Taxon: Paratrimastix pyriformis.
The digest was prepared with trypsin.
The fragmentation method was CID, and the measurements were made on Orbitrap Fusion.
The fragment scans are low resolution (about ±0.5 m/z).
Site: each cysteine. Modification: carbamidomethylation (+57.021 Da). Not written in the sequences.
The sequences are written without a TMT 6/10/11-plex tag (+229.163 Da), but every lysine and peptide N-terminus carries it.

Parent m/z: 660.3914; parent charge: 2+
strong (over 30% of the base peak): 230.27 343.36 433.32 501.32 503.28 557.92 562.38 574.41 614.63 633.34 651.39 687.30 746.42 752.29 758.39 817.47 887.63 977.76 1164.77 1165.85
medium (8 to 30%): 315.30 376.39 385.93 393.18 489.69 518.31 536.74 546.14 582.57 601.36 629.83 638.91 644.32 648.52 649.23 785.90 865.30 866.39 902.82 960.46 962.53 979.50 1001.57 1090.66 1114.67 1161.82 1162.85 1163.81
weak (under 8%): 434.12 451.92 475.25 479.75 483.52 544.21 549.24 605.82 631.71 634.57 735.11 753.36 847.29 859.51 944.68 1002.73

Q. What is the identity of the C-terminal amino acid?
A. That is lysine (K).

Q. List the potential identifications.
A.
- LCALAEGK: confident

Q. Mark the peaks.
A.
433.32 y2+
977.76 y7+
887.63 b6+
633.34 y4+
574.41 b3+
687.30 b4+
758.39 b5+
562.38 y3+
503.28 b2+
746.42 y5+
817.47 y6+
343.36 b1+
651.39 precursor-H2O++
376.39 y1+
315.30 a1+
546.14 a3+
960.46 y7-NH3+
944.68 b7+
475.25 a2+
544.21 y3-H2O+
859.51 a6+
434.12 y2+ 13C

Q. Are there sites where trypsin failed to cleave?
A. None were missed.

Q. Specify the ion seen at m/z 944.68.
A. The annotation at m/z 944.68 is b7+, which stands for the first 7 residues (LCALAEG), charge 1+.

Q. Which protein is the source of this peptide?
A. DNA-directed RNA polymerase (PAPYR_13496, A0ABQ8U6H2), residues 5 to 12.

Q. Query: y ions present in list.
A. y1, y2, y3, y4, y5, y6 and y7.